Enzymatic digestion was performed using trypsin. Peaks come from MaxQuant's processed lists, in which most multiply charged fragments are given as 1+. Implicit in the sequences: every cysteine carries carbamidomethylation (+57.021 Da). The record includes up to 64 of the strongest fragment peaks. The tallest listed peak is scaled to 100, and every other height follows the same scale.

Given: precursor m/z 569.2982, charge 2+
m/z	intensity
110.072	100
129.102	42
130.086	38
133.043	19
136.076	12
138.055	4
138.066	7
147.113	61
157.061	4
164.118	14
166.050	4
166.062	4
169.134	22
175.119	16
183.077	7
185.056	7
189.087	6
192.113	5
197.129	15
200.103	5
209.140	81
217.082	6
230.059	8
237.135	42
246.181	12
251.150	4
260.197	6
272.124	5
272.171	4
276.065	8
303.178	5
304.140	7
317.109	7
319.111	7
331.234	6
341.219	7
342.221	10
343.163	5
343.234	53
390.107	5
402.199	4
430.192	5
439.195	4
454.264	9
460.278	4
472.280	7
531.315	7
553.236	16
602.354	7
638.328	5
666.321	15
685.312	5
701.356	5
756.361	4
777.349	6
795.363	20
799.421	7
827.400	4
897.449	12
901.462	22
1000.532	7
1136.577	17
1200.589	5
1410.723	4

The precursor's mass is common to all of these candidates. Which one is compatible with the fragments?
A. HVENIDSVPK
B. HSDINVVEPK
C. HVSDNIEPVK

C (HVSDNIEPVK).

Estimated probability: 99%
Fragment assignments:
| m/z | ion |
|---|---|
| 147.11 | y1 |
| 246.18 | y2 |
| 343.23 | y3 |
| 472.28 | y4 |
| 901.46 | y8 |
| 1000.53 | y9 |
| 237.14 | b2 |
| 439.20 | b4 |
| 553.24 | b5 |
| 666.32 | b6 |
| 795.36 | b7 |
| 129.10 | y1-H2O |
| 130.09 | y1-NH3 |
| 454.26 | y4-H2O |
| 777.35 | b7-H2O |
| 209.14 | a2 |
| 638.33 | a6 |
| 169.13 | int. PV-CO |
| 197.13 | int. PV |
| 317.11 | int. SDN |
| 343.16 | int. DNI |
| 430.19 | int. SDNI |
| 110.07 | immonium H |